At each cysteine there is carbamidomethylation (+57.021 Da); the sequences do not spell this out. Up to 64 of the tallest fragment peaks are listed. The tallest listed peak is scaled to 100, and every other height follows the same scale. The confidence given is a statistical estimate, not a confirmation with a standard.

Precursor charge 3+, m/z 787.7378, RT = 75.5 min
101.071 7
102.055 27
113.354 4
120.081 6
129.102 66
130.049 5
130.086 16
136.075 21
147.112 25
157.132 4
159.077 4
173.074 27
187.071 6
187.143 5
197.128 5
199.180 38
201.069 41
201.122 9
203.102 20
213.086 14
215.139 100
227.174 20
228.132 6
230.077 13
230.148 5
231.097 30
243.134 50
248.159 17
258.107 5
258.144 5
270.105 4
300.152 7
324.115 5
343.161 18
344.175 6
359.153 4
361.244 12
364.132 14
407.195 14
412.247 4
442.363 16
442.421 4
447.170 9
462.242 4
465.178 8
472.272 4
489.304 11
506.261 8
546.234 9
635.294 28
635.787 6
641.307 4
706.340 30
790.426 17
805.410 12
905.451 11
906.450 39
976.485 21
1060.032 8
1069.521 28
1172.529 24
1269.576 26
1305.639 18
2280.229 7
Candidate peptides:
#1 LETELDNLKTDIADATEQLTK | high, 99%
Formula: C100H169N25O40
Precursor error: -1.8 ppm
Matched intensity: 44%
Backbone bonds with an ion: 10 of 20
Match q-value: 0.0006
Source protein: DUF4139 domain-containing protein (HMPREF9195_00629, A0AA87TFT8)
Position in protein: 637-657
Order not fixed by the main ion series: L1-E2, E4-K9, T10-I12, A15-E17
Matched peaks: 147.112 y(1), 248.159 y(2), 361.244 y(3), 489.304 y(4), 790.426 y(7), 905.451 y(8), 976.485 y(9), 1305.639 y(12), 1060.032 y(19)++, 243.134 b(2), 344.175 b(3), 129.102 y(1)-H2O, 130.086 y(1)-NH3, 230.148 y(2)-H2O, 472.272 y(4)-NH3, 215.139 a(2), 258.107 internal ADA, 300.152 internal DIA, 343.161 internal LDN, 359.153 internal TEQ, 101.071 Q immonium, 102.055 E immonium

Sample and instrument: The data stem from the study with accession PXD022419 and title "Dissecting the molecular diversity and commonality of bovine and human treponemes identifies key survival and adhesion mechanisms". Recorded for this sample: material: cell pellet. Enzyme used for proteolysis: trypsin. MS instrument: Q Exactive.